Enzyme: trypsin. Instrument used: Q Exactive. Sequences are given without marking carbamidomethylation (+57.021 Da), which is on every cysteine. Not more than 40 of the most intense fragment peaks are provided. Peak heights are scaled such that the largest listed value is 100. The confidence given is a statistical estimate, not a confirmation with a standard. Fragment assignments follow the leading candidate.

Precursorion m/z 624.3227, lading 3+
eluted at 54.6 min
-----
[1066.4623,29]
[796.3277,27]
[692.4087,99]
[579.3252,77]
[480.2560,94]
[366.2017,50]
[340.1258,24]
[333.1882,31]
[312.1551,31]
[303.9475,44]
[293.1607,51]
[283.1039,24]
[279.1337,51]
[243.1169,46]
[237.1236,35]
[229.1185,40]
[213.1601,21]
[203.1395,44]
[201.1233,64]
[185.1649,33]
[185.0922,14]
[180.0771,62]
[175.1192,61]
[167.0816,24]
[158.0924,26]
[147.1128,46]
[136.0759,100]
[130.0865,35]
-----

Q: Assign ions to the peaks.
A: y1 +R = 175.12 | y3 +GT = 333.19 | y4 +F = 480.26 | y5 +V = 579.33 | y6 +I = 692.41 | b3 +SDH = 340.13 | b7 = 796.33 | b10 +VNG = 1066.46 | y1-17 = 158.09

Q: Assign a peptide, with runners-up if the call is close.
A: SDHPMIDVNGIIVFGTR [secure]

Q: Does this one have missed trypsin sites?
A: Count: 0.

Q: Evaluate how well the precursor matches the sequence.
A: A theoretical m/z of 624.3208 puts the error at +3.0 ppm.

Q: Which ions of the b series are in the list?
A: b3, b7 and b10.

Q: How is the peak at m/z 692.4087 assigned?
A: m/z 692.4087: y6, the last 6 residues (IVFGTR), charge 1+.